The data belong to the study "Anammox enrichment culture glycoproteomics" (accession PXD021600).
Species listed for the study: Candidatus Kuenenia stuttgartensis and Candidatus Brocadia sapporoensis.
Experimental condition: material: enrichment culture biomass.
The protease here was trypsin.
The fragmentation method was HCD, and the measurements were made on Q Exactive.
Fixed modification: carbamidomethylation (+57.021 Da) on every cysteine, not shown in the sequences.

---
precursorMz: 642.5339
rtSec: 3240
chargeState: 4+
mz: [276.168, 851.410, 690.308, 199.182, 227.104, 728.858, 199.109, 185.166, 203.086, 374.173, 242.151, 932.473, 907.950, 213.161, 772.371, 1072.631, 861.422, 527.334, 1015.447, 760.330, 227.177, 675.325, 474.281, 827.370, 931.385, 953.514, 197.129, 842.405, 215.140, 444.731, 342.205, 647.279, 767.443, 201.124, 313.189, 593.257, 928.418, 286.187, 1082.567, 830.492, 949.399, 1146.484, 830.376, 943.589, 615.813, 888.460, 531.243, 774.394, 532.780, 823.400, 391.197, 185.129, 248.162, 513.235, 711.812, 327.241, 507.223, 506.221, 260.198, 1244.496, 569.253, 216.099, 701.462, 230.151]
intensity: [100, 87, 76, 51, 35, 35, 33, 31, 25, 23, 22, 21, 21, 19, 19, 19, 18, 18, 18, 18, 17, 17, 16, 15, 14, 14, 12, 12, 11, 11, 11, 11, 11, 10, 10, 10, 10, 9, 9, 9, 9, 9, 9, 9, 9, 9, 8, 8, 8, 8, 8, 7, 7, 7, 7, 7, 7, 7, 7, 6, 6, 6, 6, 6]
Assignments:
- y2 +TR, 276.168
- y3 +D, 391.197
- y4 +D, 506.221
- y5 +S, 593.257
- y6 +P, 690.308
- y7 +H, 827.370
- y8 +T, 928.418
- y9 +S, 1015.447
- y10 +M, 1146.484
- y11²⁺ +F, 647.279
- y12²⁺ +E, 711.812
- y13²⁺ +P, 760.330
- y13³⁺, 507.223
- b2 +MA, 203.086
- b9, 949.399
- y3-NH3, 374.173
- b9-H2O, 931.385
Call: MADTKN(+0.98)GETVPEFMSTHPSDDTR
Probability correct: 90%
Precursor error: +4.4 ppm; Explained intensity: 33%; Bonds covered: 14 of 22; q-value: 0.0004; Order taken from the database: M1-A2, D3-T9, T22-R23